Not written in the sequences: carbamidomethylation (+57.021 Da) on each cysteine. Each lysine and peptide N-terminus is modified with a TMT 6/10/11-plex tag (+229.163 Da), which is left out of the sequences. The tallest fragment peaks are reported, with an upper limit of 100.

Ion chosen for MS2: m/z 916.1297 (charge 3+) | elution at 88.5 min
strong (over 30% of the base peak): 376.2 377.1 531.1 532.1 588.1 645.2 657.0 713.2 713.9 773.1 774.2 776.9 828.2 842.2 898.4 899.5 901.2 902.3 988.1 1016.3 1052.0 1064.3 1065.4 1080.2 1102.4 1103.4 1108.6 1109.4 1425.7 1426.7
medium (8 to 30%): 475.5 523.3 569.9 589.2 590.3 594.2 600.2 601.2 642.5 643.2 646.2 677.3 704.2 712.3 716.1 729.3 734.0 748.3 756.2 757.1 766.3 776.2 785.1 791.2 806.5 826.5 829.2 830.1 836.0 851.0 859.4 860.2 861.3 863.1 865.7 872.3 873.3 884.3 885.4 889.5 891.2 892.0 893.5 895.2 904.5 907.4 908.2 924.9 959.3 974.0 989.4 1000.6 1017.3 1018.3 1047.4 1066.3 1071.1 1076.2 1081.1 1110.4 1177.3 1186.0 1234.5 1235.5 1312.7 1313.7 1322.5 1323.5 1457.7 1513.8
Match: ELEQVCNPIISGLYQGAGGPGPGGF 99%
Calculated mass: 2745.3635 Da | Matched intensity: 41% | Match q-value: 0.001 | Cleavage: one end was not made by the enzyme | Order taken from the database: E1-Q4, C6-N7, P8-I9, G12-L13, P20-F25
What each peak is:
* 531.1 = y6
* 588.1 = y7 +G
* 645.2 = y8 +G
* 716.1 = y9 +A
* 773.1 = y10 +G
* 901.2 = y11 +Q
* 1064.3 = y12 +Y
* 1234.5 = y14 +GL
* 729.3 = b4
* 828.2 = b5 +V
* 1102.4 = b7 +CN
* 1312.7 = b9 +PI
* 1425.7 = b10 +I
* 842.2 = b13^2 +SGL
* 1016.3 = b16^2 +YQG
* 1052.0 = b17^2 +A
* 1080.2 = b18^2 +G
* 1108.6 = b19^2 +G
* 884.3 = y11-NH3
* 1047.4 = y12-NH3
* 532.1 = y6 isotope
* 589.2 = y7 isotope
* 646.2 = y8 isotope
* 829.2 = b5 isotope
* 885.4 = y11-NH3 isotope
* 1065.4 = y12 isotope
* 1103.4 = b7 isotope
* 1235.5 = y14 isotope
* 1313.7 = b9 isotope

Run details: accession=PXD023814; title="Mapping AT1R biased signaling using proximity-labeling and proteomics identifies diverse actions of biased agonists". Sample organism: Homo sapiens. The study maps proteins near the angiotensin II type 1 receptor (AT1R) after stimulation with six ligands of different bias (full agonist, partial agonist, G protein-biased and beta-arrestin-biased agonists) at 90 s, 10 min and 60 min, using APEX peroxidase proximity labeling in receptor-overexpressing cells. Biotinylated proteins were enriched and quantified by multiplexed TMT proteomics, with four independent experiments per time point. The sample: material: cells (streptavidin-enriched proximity-labeled proteins); genotype: doxycycline-inducible AT1R-APEX overexpression; extract: biotin-streptavidin enrichment; method: TMT multiplexed labeling, Orbitrap. Proteolysis was carried out with trypsin. Frag. method: CID. Fragments were measured at unit resolution, so match them within 0.5 m/z.